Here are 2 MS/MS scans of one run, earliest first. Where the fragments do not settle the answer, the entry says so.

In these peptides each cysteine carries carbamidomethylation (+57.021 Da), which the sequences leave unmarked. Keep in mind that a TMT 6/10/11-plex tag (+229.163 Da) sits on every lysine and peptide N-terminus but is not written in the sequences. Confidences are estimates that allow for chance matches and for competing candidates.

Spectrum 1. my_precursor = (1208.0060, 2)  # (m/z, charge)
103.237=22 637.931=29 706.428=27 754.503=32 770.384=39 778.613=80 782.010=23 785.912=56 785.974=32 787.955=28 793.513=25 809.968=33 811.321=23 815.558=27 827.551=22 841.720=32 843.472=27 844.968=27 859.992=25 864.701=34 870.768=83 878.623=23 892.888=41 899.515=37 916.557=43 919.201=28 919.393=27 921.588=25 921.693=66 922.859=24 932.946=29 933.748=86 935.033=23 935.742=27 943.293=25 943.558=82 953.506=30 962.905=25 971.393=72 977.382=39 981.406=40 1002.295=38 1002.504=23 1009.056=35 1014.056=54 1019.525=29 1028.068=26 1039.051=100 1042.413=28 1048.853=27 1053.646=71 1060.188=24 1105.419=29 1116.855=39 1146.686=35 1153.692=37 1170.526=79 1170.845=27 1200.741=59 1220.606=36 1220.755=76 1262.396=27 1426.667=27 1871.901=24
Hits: unidentified

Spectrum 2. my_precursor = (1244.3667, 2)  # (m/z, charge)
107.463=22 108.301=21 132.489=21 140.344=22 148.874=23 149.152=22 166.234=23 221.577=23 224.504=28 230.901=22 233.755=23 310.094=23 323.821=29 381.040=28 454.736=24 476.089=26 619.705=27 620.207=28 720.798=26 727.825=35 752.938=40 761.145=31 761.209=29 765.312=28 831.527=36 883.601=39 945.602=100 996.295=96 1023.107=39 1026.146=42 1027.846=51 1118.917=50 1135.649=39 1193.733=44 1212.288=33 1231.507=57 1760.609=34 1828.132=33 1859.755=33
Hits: no confident match

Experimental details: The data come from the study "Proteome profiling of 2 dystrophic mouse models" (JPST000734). The sample was prepared from Mus musculus. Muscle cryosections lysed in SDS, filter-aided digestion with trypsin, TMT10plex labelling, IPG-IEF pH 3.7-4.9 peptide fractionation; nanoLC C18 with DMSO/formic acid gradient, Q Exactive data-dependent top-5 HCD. Recorded for this sample: strain: C57BL/6 background; material: tibialis anterior muscle; health: mixed: healthy and Duchenne muscular dystrophy models; time: 80 weeks of age; multiplexed genotypes: wild type, mdx, mdx52 (3 mice each); fraction: IEF fraction 03. The sample was digested using trypsin. MS instrument: Q Exactive | fragmentation: HCD.